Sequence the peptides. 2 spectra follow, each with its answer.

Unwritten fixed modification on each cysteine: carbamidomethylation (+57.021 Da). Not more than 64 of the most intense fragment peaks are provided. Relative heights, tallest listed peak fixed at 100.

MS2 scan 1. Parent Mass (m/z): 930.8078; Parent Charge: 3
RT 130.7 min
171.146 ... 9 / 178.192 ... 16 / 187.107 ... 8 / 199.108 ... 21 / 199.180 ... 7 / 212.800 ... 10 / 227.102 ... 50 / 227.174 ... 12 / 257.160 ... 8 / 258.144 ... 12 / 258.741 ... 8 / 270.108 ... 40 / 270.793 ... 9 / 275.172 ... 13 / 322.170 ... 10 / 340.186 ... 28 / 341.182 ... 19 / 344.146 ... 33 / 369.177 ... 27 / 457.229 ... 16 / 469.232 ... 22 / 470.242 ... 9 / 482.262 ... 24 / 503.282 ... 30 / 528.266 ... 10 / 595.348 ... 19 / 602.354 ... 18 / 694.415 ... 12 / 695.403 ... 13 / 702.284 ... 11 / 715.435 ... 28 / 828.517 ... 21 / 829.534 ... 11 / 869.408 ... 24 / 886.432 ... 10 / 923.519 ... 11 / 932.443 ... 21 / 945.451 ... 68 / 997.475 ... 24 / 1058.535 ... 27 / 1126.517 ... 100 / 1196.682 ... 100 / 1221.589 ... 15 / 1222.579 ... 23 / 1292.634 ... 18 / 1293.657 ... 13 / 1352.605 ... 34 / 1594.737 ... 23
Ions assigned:
  275.172 y_2+
  503.282 y_4+
  602.354 y_5+
  715.435 y_6+
  828.517 y_7+
  1196.682 y_11+
  227.174 b_2+
  869.408 b_8+
  997.475 b_9+
  1126.517 b_10+
  1352.605 b_12+
  1594.737 b_14+
  257.160 y_2-H2O+
  258.144 y_2-NH3+
  340.186 b_6-H2O++
  199.180 a_2+
  199.108 internal EP-CO
  227.102 internal EP
  270.108 internal PGD
  369.177 internal PGDV
  469.232 internal EPEL
  482.262 internal PGDVI
  595.348 internal PGDVII
Candidate: ILFHGEGDQEPELEPGDVIIVLDQK (90%)
PTMs: none; Elemental formula: C125H196N30O42; Mass error: -3.9 ppm; Bond coverage: 11 of 24; Species: Homo sapiens

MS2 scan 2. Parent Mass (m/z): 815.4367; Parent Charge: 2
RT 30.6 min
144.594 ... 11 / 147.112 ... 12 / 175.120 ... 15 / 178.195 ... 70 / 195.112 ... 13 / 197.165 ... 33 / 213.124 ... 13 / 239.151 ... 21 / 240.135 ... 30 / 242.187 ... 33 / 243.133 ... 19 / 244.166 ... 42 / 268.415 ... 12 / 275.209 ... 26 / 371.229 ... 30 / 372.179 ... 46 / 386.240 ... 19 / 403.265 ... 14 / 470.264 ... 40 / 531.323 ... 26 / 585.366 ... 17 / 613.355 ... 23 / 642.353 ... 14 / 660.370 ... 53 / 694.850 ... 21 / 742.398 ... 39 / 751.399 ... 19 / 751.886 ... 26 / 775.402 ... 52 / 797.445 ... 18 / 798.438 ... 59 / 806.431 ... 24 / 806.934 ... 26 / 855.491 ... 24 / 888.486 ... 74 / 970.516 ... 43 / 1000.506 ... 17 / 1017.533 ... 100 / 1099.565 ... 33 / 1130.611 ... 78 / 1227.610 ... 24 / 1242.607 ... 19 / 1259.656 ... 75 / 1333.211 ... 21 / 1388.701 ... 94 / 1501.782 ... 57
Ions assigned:
  147.112 y_1+
  275.209 y_2+
  403.265 y_3+
  531.323 y_4+
  660.370 y_5+
  775.402 y_6+
  888.486 y_7+
  1017.533 y_8+
  1130.611 y_9+
  1259.656 y_10+
  1388.701 y_11+
  694.850 y_11++
  1501.782 y_12+
  751.399 y_12++
  242.187 b_2+
  371.229 b_3+
  613.355 b_5+
  742.398 b_6+
  855.491 b_7+
  970.516 b_8+
  1099.565 b_9+
  1227.610 b_10+
  386.240 y_3-NH3+
  642.353 y_5-H2O+
  1000.506 y_8-NH3+
  1242.607 y_10-NH3+
  585.366 a_5+
  806.431 p-H2O++
  806.934 p-NH3++
  243.133 internal LE
  372.179 internal LEE
Candidate: KLEELELDEQQKK (99%)
PTMs: none; Elemental formula: C70H120N18O26; Mass error: -2.0 ppm; Bond coverage: 12 of 12; Species: Homo sapiens

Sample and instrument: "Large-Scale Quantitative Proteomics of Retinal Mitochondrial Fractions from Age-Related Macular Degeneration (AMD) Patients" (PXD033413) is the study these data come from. Source species: Homo sapiens. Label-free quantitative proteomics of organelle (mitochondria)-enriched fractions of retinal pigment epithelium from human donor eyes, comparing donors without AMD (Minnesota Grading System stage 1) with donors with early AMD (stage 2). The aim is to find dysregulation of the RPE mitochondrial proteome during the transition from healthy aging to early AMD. enzyme=trypsin. Instrument = Orbitrap Fusion Lumos.